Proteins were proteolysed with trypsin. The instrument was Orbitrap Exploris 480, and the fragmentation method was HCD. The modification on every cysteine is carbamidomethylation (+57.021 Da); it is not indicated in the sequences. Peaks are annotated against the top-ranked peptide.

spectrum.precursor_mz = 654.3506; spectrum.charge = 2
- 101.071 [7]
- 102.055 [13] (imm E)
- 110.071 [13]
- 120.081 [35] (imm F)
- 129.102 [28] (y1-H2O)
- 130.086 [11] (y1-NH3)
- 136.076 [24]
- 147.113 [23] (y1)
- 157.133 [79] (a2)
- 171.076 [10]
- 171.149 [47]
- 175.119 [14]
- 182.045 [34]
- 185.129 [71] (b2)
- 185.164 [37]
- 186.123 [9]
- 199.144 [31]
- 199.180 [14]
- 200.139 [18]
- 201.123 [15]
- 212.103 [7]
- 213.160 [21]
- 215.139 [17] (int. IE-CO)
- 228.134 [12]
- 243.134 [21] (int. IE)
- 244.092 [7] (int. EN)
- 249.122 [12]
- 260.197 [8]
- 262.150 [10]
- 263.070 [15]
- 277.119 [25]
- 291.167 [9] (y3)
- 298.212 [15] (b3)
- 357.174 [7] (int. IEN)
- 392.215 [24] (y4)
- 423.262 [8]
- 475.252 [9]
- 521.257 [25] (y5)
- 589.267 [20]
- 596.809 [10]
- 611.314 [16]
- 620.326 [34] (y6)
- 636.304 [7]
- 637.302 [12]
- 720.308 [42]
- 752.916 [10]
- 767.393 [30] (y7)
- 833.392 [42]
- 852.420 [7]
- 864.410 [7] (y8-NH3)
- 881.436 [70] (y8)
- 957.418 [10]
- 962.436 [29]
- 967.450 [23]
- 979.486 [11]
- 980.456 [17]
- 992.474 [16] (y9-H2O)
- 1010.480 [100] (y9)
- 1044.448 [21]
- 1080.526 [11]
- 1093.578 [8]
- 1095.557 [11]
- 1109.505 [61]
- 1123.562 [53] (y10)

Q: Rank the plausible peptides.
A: ALIENFVETGSK
How sure: 0.90
Looks chimeric with: VVFEIMNEGNR, 2+, precursor 654.33. Ions: 175.119 y1, 199.144 b2, 475.252 b4, 589.267 y5, 720.308 y6, 833.392 y7, 962.436 y8, 1109.505 y9